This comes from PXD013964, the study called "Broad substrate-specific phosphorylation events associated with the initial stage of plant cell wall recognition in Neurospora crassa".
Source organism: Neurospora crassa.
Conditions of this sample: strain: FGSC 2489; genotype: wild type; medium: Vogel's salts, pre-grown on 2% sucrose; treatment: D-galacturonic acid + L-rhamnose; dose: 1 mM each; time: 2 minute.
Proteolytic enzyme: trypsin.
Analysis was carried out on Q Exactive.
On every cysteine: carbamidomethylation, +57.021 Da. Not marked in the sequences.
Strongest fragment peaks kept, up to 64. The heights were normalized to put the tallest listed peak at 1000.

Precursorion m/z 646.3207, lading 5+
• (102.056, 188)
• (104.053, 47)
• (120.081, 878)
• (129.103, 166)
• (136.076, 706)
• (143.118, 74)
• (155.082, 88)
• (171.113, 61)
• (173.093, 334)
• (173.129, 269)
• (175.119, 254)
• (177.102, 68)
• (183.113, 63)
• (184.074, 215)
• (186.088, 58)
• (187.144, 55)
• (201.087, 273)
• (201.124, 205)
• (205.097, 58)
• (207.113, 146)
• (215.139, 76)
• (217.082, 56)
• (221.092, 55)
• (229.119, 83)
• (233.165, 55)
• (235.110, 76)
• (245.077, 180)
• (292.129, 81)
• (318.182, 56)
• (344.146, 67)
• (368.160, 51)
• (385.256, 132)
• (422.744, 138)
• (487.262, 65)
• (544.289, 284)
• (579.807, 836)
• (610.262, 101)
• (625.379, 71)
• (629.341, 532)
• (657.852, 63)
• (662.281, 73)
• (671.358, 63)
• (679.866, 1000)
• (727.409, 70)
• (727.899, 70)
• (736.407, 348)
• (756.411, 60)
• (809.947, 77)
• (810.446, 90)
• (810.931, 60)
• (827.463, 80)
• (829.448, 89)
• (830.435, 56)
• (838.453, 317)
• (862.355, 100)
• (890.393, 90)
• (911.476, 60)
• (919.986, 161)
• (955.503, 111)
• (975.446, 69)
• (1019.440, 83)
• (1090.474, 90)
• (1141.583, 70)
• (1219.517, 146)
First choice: AETGKEMDLDEVAYGFLTVANEAMTRPIR [high]
Modified residues: none; Calculated monoisotopic mass: 3226.5638 Da; Matched intensity: 91%; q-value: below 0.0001; Protein: 5-oxoprolinase (NCU04569, V5INS7); Observed mass: 3226.567 Da
Explained peaks: imm E (102.056) | imm M (104.053) | imm F (120.081) | imm Y (136.076) | VA-CO internal (143.118) | VA internal (171.113) | a2 (173.093) | TV-CO internal (173.129) | y1 (175.119) | GF-CO internal (177.102) | TV-H2O internal (183.113) | AN internal (186.088) | LT-CO internal (187.144) | b2 (201.087) | TV internal (201.124) | GF internal (205.097) | AY-CO internal (207.113) | LT internal (215.139) | DE-CO internal (217.082) | YG internal (221.092) | DL internal (229.119) | AY internal (235.110) | DE internal (245.077) | AYG internal (292.129) | GFL internal (318.182) | DLD internal (344.146) | YGF internal (368.160) | y3 (385.256) | y7 2+ (422.744) | y8 2+ (487.262) | y9 2+ (544.289) | y10 2+ (579.807) | b11 2+ (610.262) | y5-NH3 (625.379) | y11 2+ (629.341) | y12-NH3 2+ (671.358) | y12 2+ (679.866) | y13-H2O 2+ (727.409) | y13-NH3 2+ (727.899) | y13 2+ (736.407) | y14 2+ (809.947) | y14 2+ isotope (810.446) | y7-NH3 (827.463) | y15-H2O 2+ (829.448) | y15 2+ (838.453) | b8 (862.355) | y16-NH3 2+ (911.476) | y16 2+ (919.986) | y17 2+ (955.503) | b9 (975.446) | b10 (1090.474) | y10-NH3 (1141.583) | b11 (1219.517)